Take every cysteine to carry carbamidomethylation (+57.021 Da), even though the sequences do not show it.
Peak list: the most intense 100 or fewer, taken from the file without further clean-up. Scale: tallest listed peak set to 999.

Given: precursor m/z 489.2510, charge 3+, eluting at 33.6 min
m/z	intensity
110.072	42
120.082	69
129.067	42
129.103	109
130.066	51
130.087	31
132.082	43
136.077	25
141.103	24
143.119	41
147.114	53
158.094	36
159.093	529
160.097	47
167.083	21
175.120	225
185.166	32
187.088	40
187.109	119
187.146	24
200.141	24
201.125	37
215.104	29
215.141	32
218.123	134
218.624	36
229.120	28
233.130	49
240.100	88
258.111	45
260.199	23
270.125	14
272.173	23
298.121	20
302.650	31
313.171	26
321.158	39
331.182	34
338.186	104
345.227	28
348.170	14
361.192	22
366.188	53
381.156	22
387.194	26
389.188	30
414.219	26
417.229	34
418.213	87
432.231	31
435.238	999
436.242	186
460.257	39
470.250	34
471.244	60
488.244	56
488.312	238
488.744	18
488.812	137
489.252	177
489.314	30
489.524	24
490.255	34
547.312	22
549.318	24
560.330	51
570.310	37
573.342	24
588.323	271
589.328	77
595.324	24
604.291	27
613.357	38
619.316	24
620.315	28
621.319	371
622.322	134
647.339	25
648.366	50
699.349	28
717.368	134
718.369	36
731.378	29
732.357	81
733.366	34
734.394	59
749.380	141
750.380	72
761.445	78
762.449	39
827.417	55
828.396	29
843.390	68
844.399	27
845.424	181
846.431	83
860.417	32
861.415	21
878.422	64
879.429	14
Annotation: y3 at 435.238 | immonium W at 159.093 | y4 at 621.319 | b6 at 588.323 | y1 at 175.120 | y3 iso1 at 436.242 | b8 at 845.424 | parent+++ at 489.252 | y5 at 749.380 | b7 at 717.368 | y4 iso1 at 622.322 | y3++ at 218.123 | y2 at 338.186 | internal-EQ-H2O at 240.100 | y3-NH3 at 418.213 | b8 iso1 at 846.431 | y5-NH3 at 732.357 | b6 iso1 at 589.328 | y5 iso1 at 750.380 | y6 at 878.422 | b5-H2O at 471.244 | b8-H2O at 827.417 | a6 at 560.330 | immonium W iso1 at 160.097 | internal-EQ at 258.111 | y2-NH3 at 321.158 | internal-VE-CO at 201.125 | b6-H2O at 570.310 | y3++ iso1 at 218.624 | y1-NH3 at 158.094 | b7 iso1 at 718.369 | b3 at 331.182 | y5-NH3 iso1 at 733.366 | y3-H2O at 417.229 | y6-H2O at 860.417 | b4 at 432.231 | y4-NH3++ at 302.650 | internal-MTGV at 389.188 | b8-NH3 at 828.396 | b7-H2O at 699.349 | internal-VE at 229.120 | y4-NH3 at 604.291 | b4-H2O at 414.219 | b3-H2O at 313.171 | immonium Y at 136.077 | b2 at 200.141 | y6-H2O iso1 at 861.415 | y6 iso1 at 879.429
Suggested sequence: KAMTGVEQWPYR
Estimated probability: 99%
Alternative assignments: none
Modifications: none | Molecular formula: C66H100N18O18S | Bonds covered: 9 of 11 | Protein match: T-complex protein 1 subunit gamma (CCT3, P49368) | Organism: Homo sapiens | Order not fixed by the main ion series: K1-A2, G5-V6

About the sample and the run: The biological material was derived from Homo sapiens. Fragmentation by HCD.